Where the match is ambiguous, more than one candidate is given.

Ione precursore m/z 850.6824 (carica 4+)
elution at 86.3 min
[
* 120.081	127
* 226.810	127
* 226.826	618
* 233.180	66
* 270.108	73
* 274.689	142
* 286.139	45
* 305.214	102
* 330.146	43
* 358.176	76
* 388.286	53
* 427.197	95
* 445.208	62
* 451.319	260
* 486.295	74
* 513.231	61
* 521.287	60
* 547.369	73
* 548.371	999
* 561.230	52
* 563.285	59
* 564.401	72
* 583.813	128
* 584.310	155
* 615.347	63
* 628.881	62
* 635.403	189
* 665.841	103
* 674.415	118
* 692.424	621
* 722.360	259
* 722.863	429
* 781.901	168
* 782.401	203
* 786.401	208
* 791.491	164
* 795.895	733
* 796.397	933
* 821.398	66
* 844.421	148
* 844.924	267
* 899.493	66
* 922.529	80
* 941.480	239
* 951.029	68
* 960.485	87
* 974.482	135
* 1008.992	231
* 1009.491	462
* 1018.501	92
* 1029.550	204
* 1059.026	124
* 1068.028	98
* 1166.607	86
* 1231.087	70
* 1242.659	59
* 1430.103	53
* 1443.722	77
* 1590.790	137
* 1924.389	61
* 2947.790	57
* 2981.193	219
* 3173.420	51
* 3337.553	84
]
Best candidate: (tmtpro)-TDTFLFHYNFPPYSVGETGMVGSPK(tmtpro)
Est. probability: 99%
PTMs: a TMTpro tag on the N-terminus and a TMTpro tag on K25 | Chemical formula: C146[13C]14H233N31[15N]4O44S | Calculated monoisotopic mass: 3398.7142 Da | Mass error: -4.0 ppm | Matched intensity: 69% | Bond coverage: 13 of 24 | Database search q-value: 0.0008 | Residues whose order the peaks leave open: T1-D2, T3-F6, Y8-N9, P12-Y13, S14-G19
Labelled peaks: 120.08: immonium F, 274.69: y2++, 286.14: int(VGE), 305.21: whole tag, 358.18: int(PPY), 445.21: int(PPYS), 451.32: y1, 521.29: b2, 548.37: y2, 583.81: b7++, 584.31: b7++ M+1, 635.40: y3, 674.42: y4-H2O, 692.42: y4, 722.36: b9++, 722.86: b9++ M+1, 791.49: y5, 795.90: b10++, 796.40: b10++ M+1, 844.42: b11++, 844.92: b11++ M+1, 922.53: y6, 960.49: y23+++, 974.48: b13++, 1008.99: b14-H2O++, 1009.49: b14-NH3++, 1029.55: b6, 1059.03: b15-NH3++, 1166.61: b7, 1231.09: b19-NH3++, 1443.72: b9, 1590.79: b10

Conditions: Proteolysis: trypsin. Mass spectrometer used: Orbitrap Fusion Lumos.